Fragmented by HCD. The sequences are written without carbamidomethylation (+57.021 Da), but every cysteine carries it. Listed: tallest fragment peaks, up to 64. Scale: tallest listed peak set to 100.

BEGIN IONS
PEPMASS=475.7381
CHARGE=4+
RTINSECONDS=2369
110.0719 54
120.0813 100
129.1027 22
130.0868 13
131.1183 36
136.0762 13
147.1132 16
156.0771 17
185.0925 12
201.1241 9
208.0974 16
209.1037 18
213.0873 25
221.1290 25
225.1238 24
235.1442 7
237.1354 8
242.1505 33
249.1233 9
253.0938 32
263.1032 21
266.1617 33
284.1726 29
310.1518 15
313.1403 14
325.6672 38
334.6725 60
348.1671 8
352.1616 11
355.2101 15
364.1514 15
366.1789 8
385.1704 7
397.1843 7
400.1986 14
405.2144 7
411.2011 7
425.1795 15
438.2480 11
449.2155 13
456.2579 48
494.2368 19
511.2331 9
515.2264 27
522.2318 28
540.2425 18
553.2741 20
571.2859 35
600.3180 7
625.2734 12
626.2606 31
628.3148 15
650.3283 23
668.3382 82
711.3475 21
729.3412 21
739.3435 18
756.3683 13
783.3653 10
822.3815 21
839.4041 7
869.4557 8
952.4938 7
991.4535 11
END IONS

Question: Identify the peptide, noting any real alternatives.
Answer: LQYVHDITFDPDTAHK (confidence 99%)

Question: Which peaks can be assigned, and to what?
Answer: 110.0719 -> imm H, 120.0813 -> imm F, 129.1027 -> y1-H2O, 130.0868 -> y1-NH3, 136.0762 -> imm Y, 147.1132 -> y1, 185.0925 -> int(DP-CO), 209.1037 -> int(AH), 213.0873 -> int(DP), 221.1290 -> int(TF-CO), 225.1238 -> b2-NH3, 237.1354 -> int(VH), 242.1505 -> b2, 249.1233 -> int(TF), 253.0938 -> int(HD), 263.1032 -> int(FD), 266.1617 -> y2-H2O, 284.1726 -> y2, 310.1518 -> int(TAH), 325.6672 -> y6-H2O++, 334.6725 -> y6++, 352.1616 -> int(VHD), 355.2101 -> y3, 364.1514 -> int(TFD), 366.1789 -> int(HDI), 385.1704 -> int(PDTA), 400.1986 -> int(YVH), 405.2144 -> b3, 425.1795 -> int(DTAH), 438.2480 -> y4-H2O, 456.2579 -> y4, 515.2264 -> int(YVHD), 522.2318 -> int(PDTAH), 553.2741 -> y5-H2O, 571.2859 -> y5, 650.3283 -> y6-H2O, 668.3382 -> y6, 739.3435 -> b6-NH3, 756.3683 -> b6, 783.3653 -> y7, 869.4557 -> b7, 952.4938 -> b8-H2O

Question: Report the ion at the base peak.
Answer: What appears at m/z 120.0813 is imm F, namely the immonium ion of phenylalanine.

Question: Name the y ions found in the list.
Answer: y1, y2, y3, y4, y5, y6 and y7.